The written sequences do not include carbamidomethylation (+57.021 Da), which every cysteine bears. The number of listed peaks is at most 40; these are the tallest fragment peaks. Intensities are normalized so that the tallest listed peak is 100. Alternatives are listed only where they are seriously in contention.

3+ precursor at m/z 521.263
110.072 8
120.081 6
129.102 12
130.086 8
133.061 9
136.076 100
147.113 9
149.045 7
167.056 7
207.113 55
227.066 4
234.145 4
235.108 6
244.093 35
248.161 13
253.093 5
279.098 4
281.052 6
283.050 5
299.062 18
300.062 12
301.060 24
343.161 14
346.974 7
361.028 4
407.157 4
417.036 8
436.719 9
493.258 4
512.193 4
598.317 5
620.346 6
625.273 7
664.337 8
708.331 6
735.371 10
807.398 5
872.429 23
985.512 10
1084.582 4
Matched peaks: 147.11 = y1 +K, 248.16 = y2 +T, 620.35 = y5 +VCI, 735.37 = y6 +D, 872.43 = y7 +H, 436.72 = y7++, 985.51 = y8 +I, 493.26 = y8++, 1084.58 = y9 +V, 664.34 = y11++ +DQ, 235.11 = b2 +AY, 708.33 = b12++, 129.10 = y1-H2O, 130.09 = y1-NH3, 207.11 = a2, 244.09 = int(DQ), 253.09 = int(HD), 279.10 = int(YD), 343.16 = int(DQV), 407.16 = int(YDQ), 512.19 = int(HDVC), 110.07 = immonium H, 136.08 = immonium Y
Proposed peptides: {"AYDQVIHDVCITK": 0.99}
Mods: only the fixed ones; Elemental formula: C68H108N18O22S; Intensity explained: 72%; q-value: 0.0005; Protein: 1-deoxy-D-xylulose-5-phosphate synthase (dxs, Q18B68); Position in protein: 395-407; Species: Clostridioides difficile; Precursor neutral mass: 1560.767 Da; Residues whose order the peaks leave open: A1-Y2, D3-Q4, V9-I11

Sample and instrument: Species of origin: Clostridioides difficile 630. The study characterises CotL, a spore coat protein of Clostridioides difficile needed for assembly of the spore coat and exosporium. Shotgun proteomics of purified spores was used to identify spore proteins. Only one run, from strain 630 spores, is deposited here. The sample: strain: 630; material: spores; extract: total spore proteins, urea 8 M. Protein digestion was performed with trypsin. MS2 spectra: HCD, acquired on Q Exactive HF.